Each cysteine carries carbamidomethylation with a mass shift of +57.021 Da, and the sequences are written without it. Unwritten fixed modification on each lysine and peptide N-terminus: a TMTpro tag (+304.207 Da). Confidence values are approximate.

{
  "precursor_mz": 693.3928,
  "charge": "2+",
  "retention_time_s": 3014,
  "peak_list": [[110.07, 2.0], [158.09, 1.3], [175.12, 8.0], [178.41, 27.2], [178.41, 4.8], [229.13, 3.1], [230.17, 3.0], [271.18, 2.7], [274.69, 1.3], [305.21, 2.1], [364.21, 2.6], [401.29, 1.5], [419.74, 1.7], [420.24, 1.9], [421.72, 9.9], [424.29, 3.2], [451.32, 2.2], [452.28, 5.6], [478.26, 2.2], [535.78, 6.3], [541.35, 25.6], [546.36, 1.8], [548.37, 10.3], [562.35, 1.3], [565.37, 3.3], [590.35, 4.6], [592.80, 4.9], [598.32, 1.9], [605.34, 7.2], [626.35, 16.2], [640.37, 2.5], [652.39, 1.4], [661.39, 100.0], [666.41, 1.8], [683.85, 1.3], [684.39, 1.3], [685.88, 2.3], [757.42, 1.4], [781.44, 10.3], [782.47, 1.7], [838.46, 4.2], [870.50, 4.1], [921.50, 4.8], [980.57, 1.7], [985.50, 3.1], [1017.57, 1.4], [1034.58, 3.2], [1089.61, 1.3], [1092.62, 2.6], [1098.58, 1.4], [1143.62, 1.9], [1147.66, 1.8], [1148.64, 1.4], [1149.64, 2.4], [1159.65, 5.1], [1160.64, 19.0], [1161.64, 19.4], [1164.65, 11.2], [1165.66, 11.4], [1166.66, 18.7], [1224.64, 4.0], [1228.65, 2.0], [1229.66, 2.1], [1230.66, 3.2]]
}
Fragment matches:
- y1 +R, 175.12
- y3 +LL, 401.29
- y5 +GM(ox), 605.34
- b1 +F, 452.28
- b2 +L, 565.37
- b3 +T, 666.41
- b4 +D, 781.44
- b5 +G, 838.46
- b6 +M(ox), 985.50
- b7 +L, 1098.58
- y1-NH3, 158.09
- y2-NH3, 271.18
- y5-CH4SO, 541.35
- y7-CH4SO, 757.42
- y8-CH4SO, 870.50
- b6-CH4SO, 921.50
- b7-CH4SO, 1034.58
- b8-CH4SO, 1147.66
- a1, 424.29
- p-CH4SO++, 661.39
- p-H2O++, 684.39
- tag ion, 305.21
Putative IDs: {"FLTDGM(ox)LLR": "fairly high, 90%"}
Modifications: oxidation on M6; Formula: C56[13C]7H105N13[15N]2O17S; Theoretical neutral mass: 1384.7709 Da; Precursor error: +0.1 ppm; Share of listed intensity explained: 47%; Precursor neutral mass: 1384.771 Da

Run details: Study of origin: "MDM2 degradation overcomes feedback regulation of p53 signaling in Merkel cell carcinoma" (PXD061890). Sample origin: Homo sapiens. Cleaved with trypsin. Acquisition: HCD on Orbitrap Fusion Lumos.